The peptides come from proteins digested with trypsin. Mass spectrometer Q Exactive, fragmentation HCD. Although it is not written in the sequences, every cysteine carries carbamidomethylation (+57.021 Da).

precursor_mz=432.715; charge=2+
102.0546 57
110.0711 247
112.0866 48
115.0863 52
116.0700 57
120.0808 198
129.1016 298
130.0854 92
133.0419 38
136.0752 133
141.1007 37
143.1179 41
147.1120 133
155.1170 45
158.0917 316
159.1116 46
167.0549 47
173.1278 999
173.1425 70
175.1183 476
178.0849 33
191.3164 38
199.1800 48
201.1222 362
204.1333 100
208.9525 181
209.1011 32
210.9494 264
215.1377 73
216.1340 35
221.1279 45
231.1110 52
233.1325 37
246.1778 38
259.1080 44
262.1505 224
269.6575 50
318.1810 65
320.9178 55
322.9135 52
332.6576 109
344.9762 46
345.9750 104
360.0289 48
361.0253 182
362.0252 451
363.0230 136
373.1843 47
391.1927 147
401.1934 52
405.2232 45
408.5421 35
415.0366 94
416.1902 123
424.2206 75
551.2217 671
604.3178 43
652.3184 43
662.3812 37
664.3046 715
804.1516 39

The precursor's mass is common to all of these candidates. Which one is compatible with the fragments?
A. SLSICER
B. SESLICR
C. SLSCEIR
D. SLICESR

The answer is SLICESR, option D.

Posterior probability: 98%
Peak assignments: 173.1278 = a2; 664.3046 = y5; 551.2217 = y4; 175.1183 = y1; 201.1222 = b2; 158.0917 = y1-NH3; 262.1505 = y2; 391.1927 = y3; 332.6576 = y5^2; 102.0546 = imm E; 112.0866 = imm R-NH3; 373.1843 = y3-H2O; 133.0419 = imm C(cam)